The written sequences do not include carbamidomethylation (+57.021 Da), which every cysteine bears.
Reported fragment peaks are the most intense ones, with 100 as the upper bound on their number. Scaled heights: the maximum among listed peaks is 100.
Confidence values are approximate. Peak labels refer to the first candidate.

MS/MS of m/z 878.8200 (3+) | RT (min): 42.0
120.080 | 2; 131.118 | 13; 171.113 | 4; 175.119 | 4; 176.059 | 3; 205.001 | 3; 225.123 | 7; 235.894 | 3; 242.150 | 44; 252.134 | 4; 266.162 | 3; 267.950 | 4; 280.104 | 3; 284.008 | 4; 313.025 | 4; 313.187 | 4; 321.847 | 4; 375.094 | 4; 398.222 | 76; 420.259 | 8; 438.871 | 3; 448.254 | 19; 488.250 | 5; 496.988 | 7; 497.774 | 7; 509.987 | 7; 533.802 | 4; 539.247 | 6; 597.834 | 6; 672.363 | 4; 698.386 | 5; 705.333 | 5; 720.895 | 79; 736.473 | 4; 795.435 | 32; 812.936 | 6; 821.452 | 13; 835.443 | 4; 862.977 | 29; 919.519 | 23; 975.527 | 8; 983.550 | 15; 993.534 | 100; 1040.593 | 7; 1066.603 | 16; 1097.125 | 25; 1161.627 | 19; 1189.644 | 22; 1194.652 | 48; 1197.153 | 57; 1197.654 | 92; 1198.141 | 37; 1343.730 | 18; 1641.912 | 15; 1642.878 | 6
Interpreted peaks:
m/z 175.12: y1
m/z 488.25: y4
m/z 698.39: y6
m/z 795.44: y7
m/z 398.22: y7++
m/z 993.53: y9
m/z 1189.64: y11
m/z 1343.73: y13
m/z 672.36: y13++
m/z 720.90: y14++
m/z 862.98: y16++
m/z 919.52: y17++
m/z 983.55: y18++
m/z 1097.13: y20++
m/z 1161.63: y21++
m/z 1197.15: y22++
m/z 242.15: b2
m/z 313.19: b3
m/z 1066.60: b9
m/z 533.80: b9++
m/z 1194.65: b10
m/z 597.83: b10++
m/z 1641.91: b15
m/z 821.45: b15++
m/z 975.53: y9-H2O
m/z 225.12: b2-NH3
m/z 539.25: b5-NH3
m/z 812.94: b15-NH3++
m/z 252.13: PPG internal
m/z 448.25: PPGPV internal
m/z 1197.65: y22++ isotope
Putative peptide: LQAENLQLRQPPGPVPTPPLPSER
Est. probability: 99%
Alternatives: nothing close
Chemical formula: C117H192N34O35; Precursor mass error: +3.5 ppm; Matched intensity: 84%; Bonds covered: 15 of 23; Protein match: ARF GTPase-activating protein GIT1 (GIT1, Q9Y2X7); Location: 464-487; Neutral mass: 2633.438 Da

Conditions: The material is from Homo sapiens. Proteolysis: trypsin. Method used for fragmentation: HCD.